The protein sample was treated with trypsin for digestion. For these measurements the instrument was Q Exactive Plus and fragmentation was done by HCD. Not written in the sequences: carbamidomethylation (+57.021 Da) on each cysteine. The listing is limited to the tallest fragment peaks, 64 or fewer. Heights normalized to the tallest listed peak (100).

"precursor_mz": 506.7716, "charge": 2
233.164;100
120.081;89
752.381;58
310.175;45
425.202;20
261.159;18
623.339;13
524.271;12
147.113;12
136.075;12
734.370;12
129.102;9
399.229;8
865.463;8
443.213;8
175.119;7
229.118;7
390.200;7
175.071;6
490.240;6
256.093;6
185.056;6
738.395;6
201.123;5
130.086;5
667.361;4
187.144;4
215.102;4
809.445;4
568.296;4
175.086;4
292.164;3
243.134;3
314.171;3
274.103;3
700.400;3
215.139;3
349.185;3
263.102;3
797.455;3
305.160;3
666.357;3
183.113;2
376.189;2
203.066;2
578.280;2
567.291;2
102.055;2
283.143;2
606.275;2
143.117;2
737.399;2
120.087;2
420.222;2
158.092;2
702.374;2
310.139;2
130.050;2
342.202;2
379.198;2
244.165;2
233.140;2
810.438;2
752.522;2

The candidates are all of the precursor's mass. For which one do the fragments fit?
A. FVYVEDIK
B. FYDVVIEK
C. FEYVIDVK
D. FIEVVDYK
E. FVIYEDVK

D fits best.

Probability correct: 99%
What each peak is: 102.06 -> immonium E; 120.08 -> immonium F; 129.10 -> y1-H2O; 130.09 -> y1-NH3; 136.08 -> immonium Y; 147.11 -> y1; 201.12 -> internal EV-CO; 215.10 -> internal VD; 215.14 -> internal IE-CO; 229.12 -> internal EV; 233.16 -> a2; 243.13 -> internal IE; 261.16 -> b2; 292.16 -> y2-H2O; 310.18 -> y2; 314.17 -> internal VVD; 342.20 -> internal IEV; 390.20 -> b3; 425.20 -> y3; 443.21 -> internal EVVD; 524.27 -> y4; 623.34 -> y5; 734.37 -> y6-H2O; 752.38 -> y6; 865.46 -> y7